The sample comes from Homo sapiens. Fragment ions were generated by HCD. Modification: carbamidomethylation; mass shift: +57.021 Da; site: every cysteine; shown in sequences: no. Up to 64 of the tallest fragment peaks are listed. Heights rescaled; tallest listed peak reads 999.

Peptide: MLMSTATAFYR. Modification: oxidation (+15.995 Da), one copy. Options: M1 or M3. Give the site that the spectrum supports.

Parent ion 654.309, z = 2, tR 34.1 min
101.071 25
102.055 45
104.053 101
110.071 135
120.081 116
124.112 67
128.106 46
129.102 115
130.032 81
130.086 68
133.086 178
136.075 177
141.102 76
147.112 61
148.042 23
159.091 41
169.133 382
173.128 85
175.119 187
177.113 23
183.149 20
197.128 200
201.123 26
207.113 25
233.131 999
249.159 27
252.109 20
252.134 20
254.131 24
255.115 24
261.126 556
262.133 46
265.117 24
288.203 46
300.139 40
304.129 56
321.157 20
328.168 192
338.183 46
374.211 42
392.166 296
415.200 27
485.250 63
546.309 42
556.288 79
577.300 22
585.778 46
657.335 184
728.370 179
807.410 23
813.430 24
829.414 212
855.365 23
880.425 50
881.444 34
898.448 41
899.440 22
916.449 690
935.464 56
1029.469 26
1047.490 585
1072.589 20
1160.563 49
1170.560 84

The peptide is M[Oxidation]LMSTATAFYR, with the modification on M1. The site that agrees with b2 at 261.126 and y9 at 1047.490 is M1 and not M3.

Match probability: 99%
Labelled peaks: Imm-M at 104.053, Imm-F at 120.081, Imm-Y at 136.075, y1 at 175.119, b2-CH4SO at 197.128, a2 at 233.131, b2 at 261.126, y2-NH3 at 321.157, b3-CH4SO at 328.168, y2 at 338.183, b3 at 392.166, b4-CH4SO at 415.200, y3 at 485.250, y4 at 556.288, y5 at 657.335, y6 at 728.370, y7 at 829.414, y8-H2O at 898.448, y8 at 916.449, y9 at 1047.490